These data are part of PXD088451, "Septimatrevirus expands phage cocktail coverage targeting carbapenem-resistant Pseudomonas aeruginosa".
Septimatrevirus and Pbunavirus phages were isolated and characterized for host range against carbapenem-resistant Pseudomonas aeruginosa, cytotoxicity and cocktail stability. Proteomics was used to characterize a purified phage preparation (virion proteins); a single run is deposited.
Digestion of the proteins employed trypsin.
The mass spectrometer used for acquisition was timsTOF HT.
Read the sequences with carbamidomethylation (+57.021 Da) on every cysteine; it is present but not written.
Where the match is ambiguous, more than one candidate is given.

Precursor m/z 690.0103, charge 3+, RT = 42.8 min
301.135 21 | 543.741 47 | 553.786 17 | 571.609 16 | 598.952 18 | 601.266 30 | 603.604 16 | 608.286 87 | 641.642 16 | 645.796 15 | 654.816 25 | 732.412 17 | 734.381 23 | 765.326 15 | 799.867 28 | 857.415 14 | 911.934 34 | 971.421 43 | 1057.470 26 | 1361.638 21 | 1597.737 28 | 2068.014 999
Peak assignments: [(732.412, "y6"), (734.381, "y12^2"), (601.266, "b5"), (301.135, "b5^2"), (543.741, "b9^2"), (1597.737, "b13"), (911.934, "b15^2"), (2068.014, "precursor")]
Candidates:
1. RNQSDYHANLHFNPQVK, probability 90%
Mods: none; Elemental formula: C90H134N30O27; Theoretical neutral mass: 2067.0035 Da; Precursor mass error: +2.7 ppm; Share of listed intensity explained: 77%; Cleavages seen: 5 of 16; Precursor neutral mass: 2067.009 Da